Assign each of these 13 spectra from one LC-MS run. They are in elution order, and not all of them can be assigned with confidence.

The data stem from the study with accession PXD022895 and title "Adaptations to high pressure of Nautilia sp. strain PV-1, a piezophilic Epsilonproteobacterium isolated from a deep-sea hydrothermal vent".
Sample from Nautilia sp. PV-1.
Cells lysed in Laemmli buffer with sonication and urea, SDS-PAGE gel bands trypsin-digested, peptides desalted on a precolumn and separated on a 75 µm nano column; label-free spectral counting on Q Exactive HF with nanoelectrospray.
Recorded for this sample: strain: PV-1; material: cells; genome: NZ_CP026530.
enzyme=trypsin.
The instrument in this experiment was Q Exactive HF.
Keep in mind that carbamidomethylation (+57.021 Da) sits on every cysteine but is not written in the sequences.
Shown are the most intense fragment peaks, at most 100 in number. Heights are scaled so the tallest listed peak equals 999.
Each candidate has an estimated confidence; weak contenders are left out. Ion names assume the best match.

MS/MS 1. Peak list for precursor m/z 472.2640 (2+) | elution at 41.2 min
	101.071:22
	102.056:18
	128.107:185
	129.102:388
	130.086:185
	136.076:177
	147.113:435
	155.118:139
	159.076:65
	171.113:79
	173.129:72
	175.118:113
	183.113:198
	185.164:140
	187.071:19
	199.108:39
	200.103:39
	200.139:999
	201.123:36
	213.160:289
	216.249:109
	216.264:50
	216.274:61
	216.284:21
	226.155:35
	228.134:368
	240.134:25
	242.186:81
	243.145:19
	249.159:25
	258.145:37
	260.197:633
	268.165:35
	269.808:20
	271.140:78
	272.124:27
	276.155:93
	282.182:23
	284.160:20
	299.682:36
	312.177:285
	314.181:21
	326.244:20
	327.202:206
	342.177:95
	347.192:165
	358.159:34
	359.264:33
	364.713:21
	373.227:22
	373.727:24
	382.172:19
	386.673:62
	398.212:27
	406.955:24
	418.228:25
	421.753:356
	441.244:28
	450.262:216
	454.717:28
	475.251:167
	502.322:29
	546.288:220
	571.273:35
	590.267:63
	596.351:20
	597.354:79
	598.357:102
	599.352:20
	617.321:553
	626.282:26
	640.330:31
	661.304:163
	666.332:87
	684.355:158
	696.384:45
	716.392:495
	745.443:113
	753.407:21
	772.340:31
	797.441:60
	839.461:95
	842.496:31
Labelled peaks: -
Match: not identified

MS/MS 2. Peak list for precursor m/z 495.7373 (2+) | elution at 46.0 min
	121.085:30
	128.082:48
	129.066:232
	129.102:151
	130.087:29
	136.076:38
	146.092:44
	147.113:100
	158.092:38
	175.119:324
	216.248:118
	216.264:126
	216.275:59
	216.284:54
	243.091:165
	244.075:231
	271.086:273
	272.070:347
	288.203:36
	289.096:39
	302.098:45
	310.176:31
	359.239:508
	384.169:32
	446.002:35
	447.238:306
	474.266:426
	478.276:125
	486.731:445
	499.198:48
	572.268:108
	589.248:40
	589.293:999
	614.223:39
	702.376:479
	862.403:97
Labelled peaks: 589.293 (y5) | 359.239 (y3) | 702.376 (y6) | 486.731 (precursor-H2O(2+)) | 474.266 (y4) | 272.070 (b2-NH3) | 175.119 (y1) | 271.086 (b2-H2O) | 572.268 (y5-NH3) | 862.403 (y7) | 499.198 (b4-H2O) | 302.098 (int(N(+0.98)DA)) | 289.096 (b2) | 614.223 (b5-H2O) | 158.092 (y1-NH3) | 288.203 (y2) | 384.169 (b3-H2O)
Match: QCIN(+0.98)DALR
Confidence: 99%

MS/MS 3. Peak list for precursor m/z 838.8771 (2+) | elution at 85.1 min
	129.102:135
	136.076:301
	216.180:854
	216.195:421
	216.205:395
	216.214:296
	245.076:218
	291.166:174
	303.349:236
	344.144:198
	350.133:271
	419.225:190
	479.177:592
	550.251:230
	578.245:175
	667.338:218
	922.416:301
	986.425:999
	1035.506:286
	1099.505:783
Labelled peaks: 986.425 (y10) | 1099.505 (y11) | 479.177 (b4) | 136.076 (immonium Y) | 1035.506 (y11-CH4SO) | 350.133 (b3) | 550.251 (y11(2+)) | 245.076 (int(DE)) | 667.338 (y7) | 344.144 (int(DEV)) | 419.225 (y5) | 578.245 (b5) | 291.166 (y3) | 129.102 (y1-H2O)
Match: YADEVIGM(+15.99)N(+0.98)TFGASGK
Confidence: 80%

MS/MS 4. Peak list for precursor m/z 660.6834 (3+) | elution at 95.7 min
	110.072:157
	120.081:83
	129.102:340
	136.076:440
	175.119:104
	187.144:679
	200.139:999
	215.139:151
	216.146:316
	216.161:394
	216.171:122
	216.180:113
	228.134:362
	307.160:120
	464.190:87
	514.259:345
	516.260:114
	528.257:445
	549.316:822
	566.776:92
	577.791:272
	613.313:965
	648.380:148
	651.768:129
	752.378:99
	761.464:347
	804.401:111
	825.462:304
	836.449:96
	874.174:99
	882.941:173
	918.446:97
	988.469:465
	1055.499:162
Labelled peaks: 200.139 (a2) | 613.313 (y5) | 549.316 (y5-CH4SO) | 528.257 (b8(2+)) | 136.076 (immonium Y) | 228.134 (b2) | 761.464 (y7-CH4SO) | 825.462 (y7) | 577.791 (b9(2+)) | 1055.499 (b8) | 110.072 (immonium H) | 648.380 (y6-CH4SO) | 307.160 (y5(2+)) | 516.260 (y4) | 804.401 (b6) | 175.119 (y1) | 918.446 (b7) | 464.190 (int(YYH))
Match: NIYYHINHVLVPPPM(+15.99)R isolated at M+1
Confidence: 99%

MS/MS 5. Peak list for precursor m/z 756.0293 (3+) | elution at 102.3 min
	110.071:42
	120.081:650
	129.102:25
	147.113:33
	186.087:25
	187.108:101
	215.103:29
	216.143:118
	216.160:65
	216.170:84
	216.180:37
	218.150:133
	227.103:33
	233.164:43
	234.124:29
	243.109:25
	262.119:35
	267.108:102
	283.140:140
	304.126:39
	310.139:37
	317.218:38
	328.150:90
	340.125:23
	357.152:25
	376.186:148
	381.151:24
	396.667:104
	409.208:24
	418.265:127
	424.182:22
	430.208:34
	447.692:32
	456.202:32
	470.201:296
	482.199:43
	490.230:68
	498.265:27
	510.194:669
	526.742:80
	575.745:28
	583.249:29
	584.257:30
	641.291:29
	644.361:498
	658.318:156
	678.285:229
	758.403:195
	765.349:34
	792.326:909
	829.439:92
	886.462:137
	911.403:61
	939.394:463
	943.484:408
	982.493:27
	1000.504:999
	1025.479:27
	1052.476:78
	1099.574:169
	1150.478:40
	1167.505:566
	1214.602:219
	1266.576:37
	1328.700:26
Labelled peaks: -
Match: not identified

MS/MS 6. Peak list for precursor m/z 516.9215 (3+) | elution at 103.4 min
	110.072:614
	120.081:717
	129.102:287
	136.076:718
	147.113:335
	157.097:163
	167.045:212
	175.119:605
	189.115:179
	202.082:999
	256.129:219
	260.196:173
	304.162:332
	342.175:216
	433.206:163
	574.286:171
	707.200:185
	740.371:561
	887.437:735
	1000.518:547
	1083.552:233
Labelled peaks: -
Match: no peptide assigned

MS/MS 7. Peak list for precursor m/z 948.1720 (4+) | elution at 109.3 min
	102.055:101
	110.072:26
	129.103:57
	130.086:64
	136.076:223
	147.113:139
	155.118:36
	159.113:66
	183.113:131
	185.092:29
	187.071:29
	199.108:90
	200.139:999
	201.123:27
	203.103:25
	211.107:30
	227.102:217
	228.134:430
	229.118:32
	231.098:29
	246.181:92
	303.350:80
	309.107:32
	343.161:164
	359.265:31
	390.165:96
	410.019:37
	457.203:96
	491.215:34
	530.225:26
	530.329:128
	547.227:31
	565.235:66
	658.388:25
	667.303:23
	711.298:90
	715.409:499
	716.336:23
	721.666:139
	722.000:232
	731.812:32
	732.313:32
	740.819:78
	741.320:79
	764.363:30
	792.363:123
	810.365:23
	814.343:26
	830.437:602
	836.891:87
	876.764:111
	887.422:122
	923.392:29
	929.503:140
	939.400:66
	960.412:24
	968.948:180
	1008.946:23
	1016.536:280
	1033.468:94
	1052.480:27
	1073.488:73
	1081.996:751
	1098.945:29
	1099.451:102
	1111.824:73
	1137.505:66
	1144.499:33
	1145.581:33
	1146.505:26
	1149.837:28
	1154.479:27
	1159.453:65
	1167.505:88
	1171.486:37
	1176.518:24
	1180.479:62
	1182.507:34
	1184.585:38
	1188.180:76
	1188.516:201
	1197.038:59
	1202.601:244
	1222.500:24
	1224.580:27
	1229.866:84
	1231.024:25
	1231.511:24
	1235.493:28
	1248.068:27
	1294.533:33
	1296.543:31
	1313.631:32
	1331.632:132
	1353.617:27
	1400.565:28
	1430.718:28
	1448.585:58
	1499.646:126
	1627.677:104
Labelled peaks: -
Match: no peptide assigned

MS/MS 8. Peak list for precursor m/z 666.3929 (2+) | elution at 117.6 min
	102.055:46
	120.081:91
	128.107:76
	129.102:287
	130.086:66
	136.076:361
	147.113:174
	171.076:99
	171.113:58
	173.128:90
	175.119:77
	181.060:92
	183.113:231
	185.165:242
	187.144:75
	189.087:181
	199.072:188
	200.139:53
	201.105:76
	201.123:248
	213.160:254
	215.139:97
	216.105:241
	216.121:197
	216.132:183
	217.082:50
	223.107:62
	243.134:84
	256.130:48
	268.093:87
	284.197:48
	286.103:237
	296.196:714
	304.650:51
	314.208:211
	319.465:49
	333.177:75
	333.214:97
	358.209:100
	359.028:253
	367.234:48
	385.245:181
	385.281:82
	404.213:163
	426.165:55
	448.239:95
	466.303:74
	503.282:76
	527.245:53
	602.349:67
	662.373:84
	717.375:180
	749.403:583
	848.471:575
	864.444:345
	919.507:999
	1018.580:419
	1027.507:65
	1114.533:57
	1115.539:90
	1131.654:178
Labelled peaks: -
Match: unknown

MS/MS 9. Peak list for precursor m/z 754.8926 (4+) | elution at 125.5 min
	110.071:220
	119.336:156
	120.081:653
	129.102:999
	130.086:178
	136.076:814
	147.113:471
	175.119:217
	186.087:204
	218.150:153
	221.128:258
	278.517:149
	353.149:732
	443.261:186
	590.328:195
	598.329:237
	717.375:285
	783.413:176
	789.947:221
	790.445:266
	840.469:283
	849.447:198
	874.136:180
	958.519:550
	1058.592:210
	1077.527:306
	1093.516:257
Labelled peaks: 129.102 (y1-H2O) | 120.081 (immonium F) | 958.519 (y9) | 147.113 (y1) | 717.375 (y7) | 840.469 (y16(2+)) | 790.445 (y15(2+) M+1) | 1093.516 (b10) | 789.947 (y15(2+)) | 110.071 (immonium H) | 186.087 (int(QG)) | 849.447 (b8) | 590.328 (b5) | 443.261 (b4) | 130.086 (y1-NH3) | 218.150 (y2)
Match: KSQVFSTAEDNQTAVTIHVLQGEAELAK isolated at M+2
Confidence: 90%

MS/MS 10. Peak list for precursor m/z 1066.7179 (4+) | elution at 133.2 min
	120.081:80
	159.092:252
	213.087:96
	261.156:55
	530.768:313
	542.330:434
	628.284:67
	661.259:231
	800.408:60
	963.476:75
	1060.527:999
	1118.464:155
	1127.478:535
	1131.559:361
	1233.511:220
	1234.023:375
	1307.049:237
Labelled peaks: 1060.527 (y9) | 1127.478 (b20(2+)) | 542.330 (y5) | 1234.023 (b22(2+) M+1) | 1131.559 (y10) | 530.768 (y9(2+)) | 159.092 (immonium W) | 1307.049 (b23(2+)) | 661.259 (int(PDFWD)) | 1233.511 (b22(2+)) | 1118.464 (b20-H2O(2+)) | 213.087 (int(PD)) | 120.081 (immonium F) | 963.476 (y8) | 628.284 (b5) | 800.408 (y7) | 261.156 (y2)
Match: FNQHTSWPVQAGHGCIGCSEPDFWDSMAPYEEPLANK isolated at M+1
Confidence: 90%

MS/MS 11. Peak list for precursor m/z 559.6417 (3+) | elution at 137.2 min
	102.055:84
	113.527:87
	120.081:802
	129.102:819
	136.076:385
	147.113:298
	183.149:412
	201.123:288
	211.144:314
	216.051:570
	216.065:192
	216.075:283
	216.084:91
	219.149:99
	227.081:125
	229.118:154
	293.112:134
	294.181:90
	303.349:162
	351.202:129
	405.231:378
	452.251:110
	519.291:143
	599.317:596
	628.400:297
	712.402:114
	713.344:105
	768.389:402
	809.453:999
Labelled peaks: 809.453 (y7) | 129.102 (y1-H2O) | 120.081 (immonium F) | 599.317 (y5) | 183.149 (int(PI-CO)) | 768.389 (b6) | 136.076 (immonium Y) | 405.231 (y7(2+)) | 211.144 (int(PI)) | 147.113 (y1) | 201.123 (int(EV-CO)) | 229.118 (int(EV)) | 519.291 (y9(2+)) | 293.112 (int(YE)) | 351.202 (y3) | 712.402 (y6) | 452.251 (y4) | 294.181 (y2) | 102.055 (immonium E)
Match: TKFVYEVPIFTGFK isolated at M+1
Confidence: 99%

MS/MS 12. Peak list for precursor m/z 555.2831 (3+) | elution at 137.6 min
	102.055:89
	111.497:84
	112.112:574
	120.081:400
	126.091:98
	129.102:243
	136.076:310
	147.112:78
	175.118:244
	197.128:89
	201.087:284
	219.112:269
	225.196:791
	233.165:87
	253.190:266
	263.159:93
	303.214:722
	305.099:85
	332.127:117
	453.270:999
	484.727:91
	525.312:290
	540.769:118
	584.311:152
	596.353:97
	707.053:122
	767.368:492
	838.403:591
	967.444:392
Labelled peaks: 453.270 (b4) | 225.196 (a2) | 303.214 (y2) | 838.403 (y7) | 112.112 (a1) | 767.368 (y6) | 967.444 (y8) | 136.076 (immonium Y) | 201.087 (int(EA)) | 253.190 (b2) | 175.118 (y1) | 584.311 (b5) | 540.769 (y9(2+)) | 332.127 (int(EAM)) | 102.055 (immonium E)
Match: (+26.02)-LLEAMIEAGYEDKR
Confidence: 90%

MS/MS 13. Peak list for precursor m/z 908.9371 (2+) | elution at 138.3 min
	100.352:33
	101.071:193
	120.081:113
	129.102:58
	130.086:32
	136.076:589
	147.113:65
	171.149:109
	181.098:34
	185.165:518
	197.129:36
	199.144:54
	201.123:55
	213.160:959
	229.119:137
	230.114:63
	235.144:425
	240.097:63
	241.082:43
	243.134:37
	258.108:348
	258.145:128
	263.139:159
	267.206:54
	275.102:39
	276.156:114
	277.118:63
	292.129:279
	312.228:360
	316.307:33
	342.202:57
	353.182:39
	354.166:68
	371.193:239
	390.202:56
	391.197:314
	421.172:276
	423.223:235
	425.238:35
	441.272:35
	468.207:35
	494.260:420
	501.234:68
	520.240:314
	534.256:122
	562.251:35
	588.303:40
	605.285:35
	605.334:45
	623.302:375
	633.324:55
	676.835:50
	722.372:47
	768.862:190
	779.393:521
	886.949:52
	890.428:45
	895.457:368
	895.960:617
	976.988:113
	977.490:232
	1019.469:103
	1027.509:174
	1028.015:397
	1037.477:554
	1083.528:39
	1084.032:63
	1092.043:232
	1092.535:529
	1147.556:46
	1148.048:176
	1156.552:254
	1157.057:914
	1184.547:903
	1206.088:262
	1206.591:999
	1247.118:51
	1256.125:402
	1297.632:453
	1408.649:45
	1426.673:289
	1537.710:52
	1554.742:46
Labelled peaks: -
Match: unidentified